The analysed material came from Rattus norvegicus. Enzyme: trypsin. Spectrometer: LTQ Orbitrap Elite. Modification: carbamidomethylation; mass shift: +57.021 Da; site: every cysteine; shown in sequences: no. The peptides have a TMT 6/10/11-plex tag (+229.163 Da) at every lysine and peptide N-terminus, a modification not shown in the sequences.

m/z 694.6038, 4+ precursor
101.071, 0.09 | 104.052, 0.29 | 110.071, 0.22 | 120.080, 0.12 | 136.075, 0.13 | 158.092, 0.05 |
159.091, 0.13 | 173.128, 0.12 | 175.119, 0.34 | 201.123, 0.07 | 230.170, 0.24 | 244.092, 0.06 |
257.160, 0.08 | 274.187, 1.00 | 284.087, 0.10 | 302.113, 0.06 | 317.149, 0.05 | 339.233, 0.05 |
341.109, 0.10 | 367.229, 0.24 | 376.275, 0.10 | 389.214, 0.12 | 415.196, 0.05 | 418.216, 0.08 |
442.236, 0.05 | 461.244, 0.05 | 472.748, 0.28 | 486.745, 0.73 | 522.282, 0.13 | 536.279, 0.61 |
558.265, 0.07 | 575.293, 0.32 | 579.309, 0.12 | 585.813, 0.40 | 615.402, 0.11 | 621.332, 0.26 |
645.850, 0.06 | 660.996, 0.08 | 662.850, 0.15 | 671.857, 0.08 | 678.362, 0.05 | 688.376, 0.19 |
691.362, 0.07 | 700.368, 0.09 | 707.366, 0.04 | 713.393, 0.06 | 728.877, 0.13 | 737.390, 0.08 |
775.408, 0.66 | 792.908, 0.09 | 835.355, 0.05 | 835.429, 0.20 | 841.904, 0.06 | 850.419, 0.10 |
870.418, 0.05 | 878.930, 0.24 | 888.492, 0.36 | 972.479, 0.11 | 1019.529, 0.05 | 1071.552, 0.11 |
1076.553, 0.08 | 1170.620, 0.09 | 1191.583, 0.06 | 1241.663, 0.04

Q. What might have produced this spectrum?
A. HPDQQHVVATGGQDGMLSIWDVR (prob. 99%)

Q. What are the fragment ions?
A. 101.07 -> imm(Q); 104.05 -> imm(M); 110.07 -> imm(H); 158.09 -> y_1-NH3; 159.09 -> imm(W); 173.13 -> internal LS-CO; 175.12 -> y_1; 201.12 -> internal LS; 230.17 -> intact tag; 244.09 -> internal DQ; 257.16 -> y_2-NH3; 274.19 -> y_2; 302.11 -> internal WD; 339.23 -> a_1; 367.23 -> b_1; 389.21 -> y_3; 415.20 -> internal IWD; 418.22 -> b_5++; 486.75 -> b_6++; 536.28 -> b_7++; 558.27 -> y_4-NH3; 575.29 -> y_4; 579.31 -> b_3; 585.81 -> b_8++; 621.33 -> b_9++; 662.85 -> b_10-H2O++; 671.86 -> b_10++; 688.38 -> y_5; 691.36 -> b_11-H2O++; 700.37 -> b_11++; 707.37 -> b_4; 728.88 -> b_12++; 775.41 -> y_6; 792.91 -> b_13++; 835.43 -> b_5; 841.90 -> b_14-NH3++; 850.42 -> b_14++; 870.42 -> b_15-NH3++; 878.93 -> b_15++; 888.49 -> y_7; 972.48 -> b_6; 1019.53 -> y_8; 1071.55 -> b_7; 1076.55 -> y_9; 1170.62 -> b_8; 1191.58 -> y_10; 1241.66 -> b_9

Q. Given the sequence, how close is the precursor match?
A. The deviation from the calculated m/z of 694.6013 is +3.6 ppm.

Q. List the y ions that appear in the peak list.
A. y1, y2, y3, y4, y5, y6, y7, y8, y9 and y10.

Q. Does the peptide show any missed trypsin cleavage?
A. Zero missed sites.

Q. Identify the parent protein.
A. Nucleoporin 43 (Nup43, A0ABK0LHU0), residues 235 to 257.